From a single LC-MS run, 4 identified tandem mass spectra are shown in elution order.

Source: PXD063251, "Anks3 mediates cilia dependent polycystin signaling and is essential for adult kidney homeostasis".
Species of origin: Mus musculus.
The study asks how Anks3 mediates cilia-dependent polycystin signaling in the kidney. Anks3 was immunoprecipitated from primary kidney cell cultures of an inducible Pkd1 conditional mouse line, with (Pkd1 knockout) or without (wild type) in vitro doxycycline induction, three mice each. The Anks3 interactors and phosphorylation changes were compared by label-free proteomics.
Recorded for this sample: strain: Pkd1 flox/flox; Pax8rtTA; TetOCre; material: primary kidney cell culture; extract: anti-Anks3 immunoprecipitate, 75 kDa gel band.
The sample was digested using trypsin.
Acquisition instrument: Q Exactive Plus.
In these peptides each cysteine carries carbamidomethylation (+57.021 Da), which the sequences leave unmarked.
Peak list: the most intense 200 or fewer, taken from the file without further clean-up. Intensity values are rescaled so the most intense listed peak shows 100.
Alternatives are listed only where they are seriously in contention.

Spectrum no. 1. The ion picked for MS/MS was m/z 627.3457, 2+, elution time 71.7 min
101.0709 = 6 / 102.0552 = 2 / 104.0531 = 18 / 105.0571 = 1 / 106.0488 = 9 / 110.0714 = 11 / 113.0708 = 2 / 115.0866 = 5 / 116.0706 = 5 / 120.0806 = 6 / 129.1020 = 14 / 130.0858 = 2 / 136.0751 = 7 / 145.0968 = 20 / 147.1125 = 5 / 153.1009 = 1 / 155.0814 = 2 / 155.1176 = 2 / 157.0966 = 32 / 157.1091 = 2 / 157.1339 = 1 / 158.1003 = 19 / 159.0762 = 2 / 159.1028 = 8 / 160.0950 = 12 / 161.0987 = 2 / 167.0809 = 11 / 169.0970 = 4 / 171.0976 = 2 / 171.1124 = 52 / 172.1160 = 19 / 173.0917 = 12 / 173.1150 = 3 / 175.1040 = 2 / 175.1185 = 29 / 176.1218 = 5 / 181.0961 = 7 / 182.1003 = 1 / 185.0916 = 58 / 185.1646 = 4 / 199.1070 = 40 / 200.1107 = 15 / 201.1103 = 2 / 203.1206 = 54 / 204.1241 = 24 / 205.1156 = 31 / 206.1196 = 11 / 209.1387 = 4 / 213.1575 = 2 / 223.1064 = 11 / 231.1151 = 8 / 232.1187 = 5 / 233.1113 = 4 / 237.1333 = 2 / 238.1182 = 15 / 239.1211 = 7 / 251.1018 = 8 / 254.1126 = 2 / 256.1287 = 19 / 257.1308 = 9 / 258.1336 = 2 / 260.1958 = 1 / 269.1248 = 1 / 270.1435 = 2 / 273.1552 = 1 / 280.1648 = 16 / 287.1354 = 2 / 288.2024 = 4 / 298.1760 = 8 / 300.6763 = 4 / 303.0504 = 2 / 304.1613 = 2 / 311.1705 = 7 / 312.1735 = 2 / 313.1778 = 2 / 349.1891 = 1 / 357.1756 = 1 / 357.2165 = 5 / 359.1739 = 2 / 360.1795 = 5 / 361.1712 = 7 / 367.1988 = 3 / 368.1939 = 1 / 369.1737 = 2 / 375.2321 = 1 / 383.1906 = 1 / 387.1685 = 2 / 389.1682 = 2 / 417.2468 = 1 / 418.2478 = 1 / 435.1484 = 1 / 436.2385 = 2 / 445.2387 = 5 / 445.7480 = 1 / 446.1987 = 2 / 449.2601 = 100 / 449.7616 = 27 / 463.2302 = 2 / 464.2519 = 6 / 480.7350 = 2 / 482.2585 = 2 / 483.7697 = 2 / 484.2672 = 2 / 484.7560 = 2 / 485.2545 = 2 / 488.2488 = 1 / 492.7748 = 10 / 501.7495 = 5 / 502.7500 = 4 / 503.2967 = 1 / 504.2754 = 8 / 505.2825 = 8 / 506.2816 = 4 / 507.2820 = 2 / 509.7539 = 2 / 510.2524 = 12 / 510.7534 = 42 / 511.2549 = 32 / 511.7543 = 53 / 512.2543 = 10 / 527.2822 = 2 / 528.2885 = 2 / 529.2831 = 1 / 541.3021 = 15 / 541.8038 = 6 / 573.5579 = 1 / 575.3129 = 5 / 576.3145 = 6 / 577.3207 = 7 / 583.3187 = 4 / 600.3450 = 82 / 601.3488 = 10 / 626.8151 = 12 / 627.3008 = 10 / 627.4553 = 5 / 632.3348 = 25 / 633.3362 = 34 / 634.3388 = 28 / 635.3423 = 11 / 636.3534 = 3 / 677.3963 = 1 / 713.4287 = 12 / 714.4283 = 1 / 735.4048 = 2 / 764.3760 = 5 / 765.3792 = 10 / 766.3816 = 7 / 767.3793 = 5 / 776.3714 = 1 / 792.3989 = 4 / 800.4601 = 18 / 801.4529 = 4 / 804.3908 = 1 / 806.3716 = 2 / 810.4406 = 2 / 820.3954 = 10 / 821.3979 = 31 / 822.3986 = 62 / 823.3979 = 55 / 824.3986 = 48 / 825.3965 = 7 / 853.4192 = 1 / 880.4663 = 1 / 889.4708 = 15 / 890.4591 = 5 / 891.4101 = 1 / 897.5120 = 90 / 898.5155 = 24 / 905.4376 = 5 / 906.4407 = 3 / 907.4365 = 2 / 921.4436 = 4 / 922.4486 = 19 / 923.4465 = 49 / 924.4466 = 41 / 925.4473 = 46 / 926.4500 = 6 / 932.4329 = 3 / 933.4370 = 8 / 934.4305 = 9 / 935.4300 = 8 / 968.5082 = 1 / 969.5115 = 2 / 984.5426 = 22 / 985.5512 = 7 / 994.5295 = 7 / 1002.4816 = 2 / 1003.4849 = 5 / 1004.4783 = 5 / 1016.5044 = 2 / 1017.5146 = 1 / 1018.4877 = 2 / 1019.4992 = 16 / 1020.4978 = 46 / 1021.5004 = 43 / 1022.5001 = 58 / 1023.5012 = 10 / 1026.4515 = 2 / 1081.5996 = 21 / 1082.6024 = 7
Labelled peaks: immonium Q (101.07), a2 (145.10), b2-H2O (155.08), y1-H2O (157.11), b2 (173.09), y1 (175.12), y1 isotope (176.12), internal APS-H2O (238.12), internal APS (256.13), b3 (270.14), internal PSL-H2O (280.16), y2 (288.20), internal PSL (298.18), b4 (357.18), y6++ (357.22), internal PSPS (369.17), y3 (375.23), y8++ (449.26), y8++ isotope (449.76), internal PSPSL (482.26), y9-H2O++ (483.77), y9-NH3++ (484.27), y9++ (492.77), y4 (503.30), y10++ (541.30), y10++ isotope (541.80), y5-NH3 (583.32), y5 (600.35), y5 isotope (601.35), y6 (713.43), y6 isotope (714.43), y7 (800.46), y8 (897.51), y8 isotope (898.52), y9 (984.54), y9 isotope (985.55), y10 (1081.60), y10 isotope (1082.60)
Suggested sequence: TAPSPSLPQSLR
Confidence: 99%
Calculated monoisotopic mass: 1252.6776 Da
Explained intensity: 27%
Precursor neutral mass: 1252.677 Da

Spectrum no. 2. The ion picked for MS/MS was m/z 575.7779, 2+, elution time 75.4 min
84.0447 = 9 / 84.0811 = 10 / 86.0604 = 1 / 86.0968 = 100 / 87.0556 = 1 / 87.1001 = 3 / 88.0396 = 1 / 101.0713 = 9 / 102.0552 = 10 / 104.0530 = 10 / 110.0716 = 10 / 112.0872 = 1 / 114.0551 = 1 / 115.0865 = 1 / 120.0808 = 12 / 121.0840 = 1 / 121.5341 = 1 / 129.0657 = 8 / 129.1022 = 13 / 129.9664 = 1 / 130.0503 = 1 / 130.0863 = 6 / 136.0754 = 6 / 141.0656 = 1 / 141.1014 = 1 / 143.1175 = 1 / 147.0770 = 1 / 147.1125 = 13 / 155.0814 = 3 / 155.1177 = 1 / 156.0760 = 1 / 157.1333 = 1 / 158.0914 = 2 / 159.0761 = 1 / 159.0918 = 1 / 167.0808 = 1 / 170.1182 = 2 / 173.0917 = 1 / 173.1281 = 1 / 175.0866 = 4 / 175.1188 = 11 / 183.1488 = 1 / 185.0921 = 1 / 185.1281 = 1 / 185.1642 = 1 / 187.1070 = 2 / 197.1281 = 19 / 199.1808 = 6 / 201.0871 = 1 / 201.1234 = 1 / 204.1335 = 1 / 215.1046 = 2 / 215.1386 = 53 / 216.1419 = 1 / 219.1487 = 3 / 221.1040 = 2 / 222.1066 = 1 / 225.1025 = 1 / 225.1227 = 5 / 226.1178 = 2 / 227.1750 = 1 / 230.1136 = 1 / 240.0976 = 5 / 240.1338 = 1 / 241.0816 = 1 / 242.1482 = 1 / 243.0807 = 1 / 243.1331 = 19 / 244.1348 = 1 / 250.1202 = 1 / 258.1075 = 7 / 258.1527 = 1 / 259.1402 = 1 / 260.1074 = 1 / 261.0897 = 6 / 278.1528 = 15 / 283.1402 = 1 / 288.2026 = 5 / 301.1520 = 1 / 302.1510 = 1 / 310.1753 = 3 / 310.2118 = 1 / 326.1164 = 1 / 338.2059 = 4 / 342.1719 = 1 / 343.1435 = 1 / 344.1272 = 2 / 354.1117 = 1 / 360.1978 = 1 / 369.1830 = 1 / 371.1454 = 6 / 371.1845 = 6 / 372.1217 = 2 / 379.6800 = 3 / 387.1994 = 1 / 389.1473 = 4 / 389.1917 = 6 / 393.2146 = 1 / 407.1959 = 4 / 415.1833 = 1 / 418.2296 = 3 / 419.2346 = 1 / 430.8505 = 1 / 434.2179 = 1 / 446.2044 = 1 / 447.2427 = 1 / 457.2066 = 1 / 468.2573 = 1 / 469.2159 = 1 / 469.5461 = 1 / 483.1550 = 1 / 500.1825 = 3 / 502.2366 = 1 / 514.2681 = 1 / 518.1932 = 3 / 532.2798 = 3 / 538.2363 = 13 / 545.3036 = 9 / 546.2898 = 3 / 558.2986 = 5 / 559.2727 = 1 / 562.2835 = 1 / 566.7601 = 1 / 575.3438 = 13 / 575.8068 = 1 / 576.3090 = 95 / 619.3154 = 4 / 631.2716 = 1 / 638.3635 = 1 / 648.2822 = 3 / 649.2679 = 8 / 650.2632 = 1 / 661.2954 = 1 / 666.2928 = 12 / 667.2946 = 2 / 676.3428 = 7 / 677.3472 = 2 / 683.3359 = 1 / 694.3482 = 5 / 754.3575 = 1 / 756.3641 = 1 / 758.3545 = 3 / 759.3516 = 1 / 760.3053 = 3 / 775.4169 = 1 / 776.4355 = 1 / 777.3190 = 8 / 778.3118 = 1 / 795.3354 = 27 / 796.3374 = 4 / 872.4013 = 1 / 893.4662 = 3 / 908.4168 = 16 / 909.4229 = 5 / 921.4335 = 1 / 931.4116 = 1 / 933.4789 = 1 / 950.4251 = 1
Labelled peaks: immonium E-H2O (84.04), immonium K-NH3 (84.08), immonium L/I (86.10), immonium L/I isotope (87.10), immonium Q (101.07), a1 (102.06), immonium M (104.05), y1-H2O (129.10), y1-NH3 (130.09), y1 (147.11), internal II-CO (199.18), a2 (215.14), a2 isotope (216.14), b2-H2O (225.12), internal II (227.18), internal EQ-CO (230.11), internal EQ-H2O (240.10), internal ME-H2O (243.08), b2 (243.13), b2 isotope (244.13), internal EQ (258.11), internal QM (260.11), internal ME (261.09), y2 (278.15), b3-H2O (338.21), internal EQM (389.15), y3 (407.20), y7-NH3++ (446.20), internal EQME (518.19), y4 (538.24), y5-H2O (648.28), y5-NH3 (649.27), y5 (666.29), y5 isotope (667.29), y6-H2O (777.32), y6-NH3 (778.31), y6 (795.34), y6 isotope (796.34), y7 (908.42), y7 isotope (909.42)
Suggested sequence: EIIEQMEMK
Confidence: 99%
Calculated monoisotopic mass: 1149.5410 Da
Explained intensity: 54%
Precursor neutral mass: 1149.541 Da

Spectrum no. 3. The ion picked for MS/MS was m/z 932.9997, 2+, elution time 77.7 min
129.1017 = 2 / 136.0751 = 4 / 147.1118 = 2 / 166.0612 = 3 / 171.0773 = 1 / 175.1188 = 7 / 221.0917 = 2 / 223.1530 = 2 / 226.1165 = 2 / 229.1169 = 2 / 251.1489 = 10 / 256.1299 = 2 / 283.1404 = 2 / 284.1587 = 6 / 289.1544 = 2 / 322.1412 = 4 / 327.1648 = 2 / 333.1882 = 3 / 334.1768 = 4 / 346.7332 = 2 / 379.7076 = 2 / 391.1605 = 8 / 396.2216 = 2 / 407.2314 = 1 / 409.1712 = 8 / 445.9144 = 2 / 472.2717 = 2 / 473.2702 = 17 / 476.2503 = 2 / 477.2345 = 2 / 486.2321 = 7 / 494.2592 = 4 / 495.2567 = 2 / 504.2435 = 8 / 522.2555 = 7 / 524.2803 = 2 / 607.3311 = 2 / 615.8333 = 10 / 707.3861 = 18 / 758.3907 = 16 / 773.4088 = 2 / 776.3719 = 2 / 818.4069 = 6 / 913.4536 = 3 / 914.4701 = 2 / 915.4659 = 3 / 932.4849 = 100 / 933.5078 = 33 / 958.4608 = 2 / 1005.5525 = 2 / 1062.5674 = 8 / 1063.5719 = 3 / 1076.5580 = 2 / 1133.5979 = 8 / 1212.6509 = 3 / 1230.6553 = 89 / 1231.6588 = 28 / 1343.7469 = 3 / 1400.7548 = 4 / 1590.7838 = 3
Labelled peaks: y1-H2O (129.10), immonium Y (136.08), y1 (147.11), internal YG (221.09), internal QP (226.12), internal PAGG (283.14), b3-H2O (284.16), internal TYG (322.14), internal PQT (327.16), internal YGL (334.18), internal GIQP (396.22), internal STYG (409.17), y4 (473.27), a5 (494.26), b5-H2O (504.24), b5 (522.26), internal PAGGIQ (524.28), y12-NH3++ (607.33), y12++ (615.83), y6 (707.39), y15-H2O++ (773.41), y7-NH3 (818.41), y9 (1005.55), y10 (1062.57), y10 isotope (1063.57), y11 (1133.60), y12-H2O (1212.65), y12 (1230.66), y12 isotope (1231.66), y13 (1343.75), y14 (1400.75)
Suggested sequence: ISTYGLPAGGIQPHPQTK
Confidence: 99%
Calculated monoisotopic mass: 1863.9843 Da
Explained intensity: 54%
Precursor neutral mass: 1863.985 Da

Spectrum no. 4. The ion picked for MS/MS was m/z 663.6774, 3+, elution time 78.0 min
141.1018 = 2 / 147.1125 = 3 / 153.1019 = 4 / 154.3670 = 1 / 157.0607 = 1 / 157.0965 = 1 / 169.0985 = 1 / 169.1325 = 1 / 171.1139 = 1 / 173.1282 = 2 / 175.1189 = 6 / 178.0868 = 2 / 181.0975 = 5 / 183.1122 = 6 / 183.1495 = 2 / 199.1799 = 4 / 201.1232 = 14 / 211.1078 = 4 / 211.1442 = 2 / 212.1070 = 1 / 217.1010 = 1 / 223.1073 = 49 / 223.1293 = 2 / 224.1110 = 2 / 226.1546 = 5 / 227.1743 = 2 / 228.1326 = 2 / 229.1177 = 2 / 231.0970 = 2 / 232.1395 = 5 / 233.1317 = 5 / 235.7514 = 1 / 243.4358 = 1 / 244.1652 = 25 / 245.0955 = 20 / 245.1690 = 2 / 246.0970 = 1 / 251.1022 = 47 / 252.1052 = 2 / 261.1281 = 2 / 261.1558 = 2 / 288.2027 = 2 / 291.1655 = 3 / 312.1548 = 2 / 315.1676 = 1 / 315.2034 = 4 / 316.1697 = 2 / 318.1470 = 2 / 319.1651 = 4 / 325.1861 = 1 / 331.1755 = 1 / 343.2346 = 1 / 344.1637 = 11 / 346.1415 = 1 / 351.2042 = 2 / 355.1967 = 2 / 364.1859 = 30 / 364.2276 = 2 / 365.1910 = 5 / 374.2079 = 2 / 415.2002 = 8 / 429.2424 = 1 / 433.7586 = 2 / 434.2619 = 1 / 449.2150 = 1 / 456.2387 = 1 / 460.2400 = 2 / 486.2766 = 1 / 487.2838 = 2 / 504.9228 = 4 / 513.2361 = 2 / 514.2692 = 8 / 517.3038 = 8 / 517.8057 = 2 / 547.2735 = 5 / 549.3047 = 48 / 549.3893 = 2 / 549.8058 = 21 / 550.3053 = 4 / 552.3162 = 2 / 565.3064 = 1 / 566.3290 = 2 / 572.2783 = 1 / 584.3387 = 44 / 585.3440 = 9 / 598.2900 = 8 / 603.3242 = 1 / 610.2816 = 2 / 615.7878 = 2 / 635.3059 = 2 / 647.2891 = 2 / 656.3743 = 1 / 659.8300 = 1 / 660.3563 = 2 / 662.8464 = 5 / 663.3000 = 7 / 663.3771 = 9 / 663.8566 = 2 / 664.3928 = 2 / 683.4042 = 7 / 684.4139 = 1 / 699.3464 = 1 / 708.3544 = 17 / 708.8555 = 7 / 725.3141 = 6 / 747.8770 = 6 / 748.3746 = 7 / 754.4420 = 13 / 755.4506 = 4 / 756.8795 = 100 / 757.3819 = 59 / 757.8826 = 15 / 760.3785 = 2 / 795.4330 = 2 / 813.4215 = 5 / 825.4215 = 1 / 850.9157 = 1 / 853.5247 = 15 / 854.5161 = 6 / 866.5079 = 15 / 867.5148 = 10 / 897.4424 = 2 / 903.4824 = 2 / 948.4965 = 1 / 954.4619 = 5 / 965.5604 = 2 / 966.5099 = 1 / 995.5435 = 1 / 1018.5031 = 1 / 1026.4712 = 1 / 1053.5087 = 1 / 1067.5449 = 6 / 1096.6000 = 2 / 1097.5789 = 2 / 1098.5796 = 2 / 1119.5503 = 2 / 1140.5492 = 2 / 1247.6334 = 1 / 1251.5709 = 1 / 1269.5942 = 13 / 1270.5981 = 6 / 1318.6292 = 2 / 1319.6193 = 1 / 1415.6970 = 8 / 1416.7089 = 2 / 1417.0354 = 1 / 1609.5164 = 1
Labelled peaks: internal PA-CO (141.10), y1 (147.11), internal PA (169.10), internal IS-CO (173.13), internal IS-H2O (183.11), internal LP-CO (183.15), internal LL-CO (199.18), internal IS (201.12), internal LP (211.14), a2 (223.11), a2 isotope (224.11), y2-H2O (226.15), internal LL (227.17), y2 (244.17), y2 isotope (245.17), b2 (251.10), b2 isotope (252.11), y3-H2O (355.20), b3 (364.19), b3 isotope (365.19), y4 (460.24), y5 (547.27), internal PPAQTD (610.28), y12++ (659.83), y6 (660.36), y13-H2O++ (699.35), y13++ (708.35), y13++ isotope (708.86), y14-H2O++ (747.88), y14-H2O++ isotope (748.37), y14++ (756.88), y14++ isotope (757.38), y14++ 2nd isotope (757.88), y15++ (813.42), y8 (903.48), y9 (1018.50), y10 (1119.55), y13 (1415.70), y13 isotope (1416.71)
Suggested sequence: SYLLPPAQTDDKISSEPK
Confidence: 99%
Calculated monoisotopic mass: 1988.0102 Da
Explained intensity: 49%
Precursor neutral mass: 1988.010 Da